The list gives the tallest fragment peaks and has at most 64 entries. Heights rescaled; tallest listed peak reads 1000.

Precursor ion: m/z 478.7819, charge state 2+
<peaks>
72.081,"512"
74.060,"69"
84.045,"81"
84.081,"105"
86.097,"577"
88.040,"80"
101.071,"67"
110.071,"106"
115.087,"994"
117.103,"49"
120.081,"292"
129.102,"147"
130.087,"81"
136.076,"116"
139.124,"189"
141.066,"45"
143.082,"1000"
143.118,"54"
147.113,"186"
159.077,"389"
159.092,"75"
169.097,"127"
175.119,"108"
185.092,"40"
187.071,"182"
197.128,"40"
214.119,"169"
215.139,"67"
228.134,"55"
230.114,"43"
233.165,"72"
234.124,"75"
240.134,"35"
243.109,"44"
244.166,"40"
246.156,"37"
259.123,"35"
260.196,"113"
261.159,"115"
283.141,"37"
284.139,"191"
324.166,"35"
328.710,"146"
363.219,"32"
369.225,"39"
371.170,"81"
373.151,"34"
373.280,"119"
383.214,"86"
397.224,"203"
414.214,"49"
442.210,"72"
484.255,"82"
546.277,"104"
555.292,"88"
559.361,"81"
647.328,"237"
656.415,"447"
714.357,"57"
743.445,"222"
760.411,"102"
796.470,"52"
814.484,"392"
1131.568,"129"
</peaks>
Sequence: AAASPWILK [very strong]
Calculated monoisotopic mass: 955.5491 Da
Share of listed intensity explained: 63%
From protein: FAD-binding domain-containing protein (SMACR_02762, A0A8S8ZFP4)
Protein positions: 394-402
Termini: one end was not made by the enzyme
Order not shown by the fragments: none
Annotated peaks:
<peaks>
72.081,"512" "unassigned"
74.060,"69" "unassigned"
84.045,"81" "unassigned"
84.081,"105" "Imm-K-NH3"
86.097,"577" "Imm-L/I"
88.040,"80" "unassigned"
101.071,"67" "unassigned"
110.071,"106" "unassigned"
115.087,"994" "a2"
117.103,"49" "unassigned"
120.081,"292" "unassigned"
129.102,"147" "y1-H2O"
130.087,"81" "y1-NH3"
136.076,"116" "unassigned"
139.124,"189" "unassigned"
141.066,"45" "int AS-H2O"
143.082,"1000" "b2"
143.118,"54" "unassigned"
147.113,"186" "y1"
159.077,"389" "int AS"
159.092,"75" "Imm-W"
169.097,"127" "unassigned"
175.119,"108" "unassigned"
185.092,"40" "int SP"
187.071,"182" "unassigned"
197.128,"40" "unassigned"
214.119,"169" "b3"
215.139,"67" "unassigned"
228.134,"55" "unassigned"
230.114,"43" "int AAS"
233.165,"72" "unassigned"
234.124,"75" "unassigned"
240.134,"35" "unassigned"
243.109,"44" "unassigned"
244.166,"40" "unassigned"
246.156,"37" "unassigned"
259.123,"35" "unassigned"
260.196,"113" "y2"
261.159,"115" "unassigned"
283.141,"37" "b4-H2O"
284.139,"191" "int PW"
324.166,"35" "unassigned"
328.710,"146" "y5^2"
363.219,"32" "y6-H2O^2"
369.225,"39" "unassigned"
371.170,"81" "int SPW"
373.151,"34" "unassigned"
373.280,"119" "y3"
383.214,"86" "unassigned"
397.224,"203" "int PWI"
414.214,"49" "unassigned"
442.210,"72" "int ASPW"
484.255,"82" "int SPWI"
546.277,"104" "unassigned"
555.292,"88" "unassigned"
559.361,"81" "y4"
647.328,"237" "unassigned"
656.415,"447" "y5"
714.357,"57" "unassigned"
743.445,"222" "y6"
760.411,"102" "unassigned"
796.470,"52" "y7-H2O"
814.484,"392" "y7"
1131.568,"129" "unassigned"
</peaks>

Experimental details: Organism(s): Sordaria macrospora. Sample details: strain: R19027 (wild type); genotype: wild type; genome: PRJNA391581; material: mycelium; time: 7 days; medium: BMM liquid medium; method: trypsin digestion, pH 8. Digestion was done with trypsin.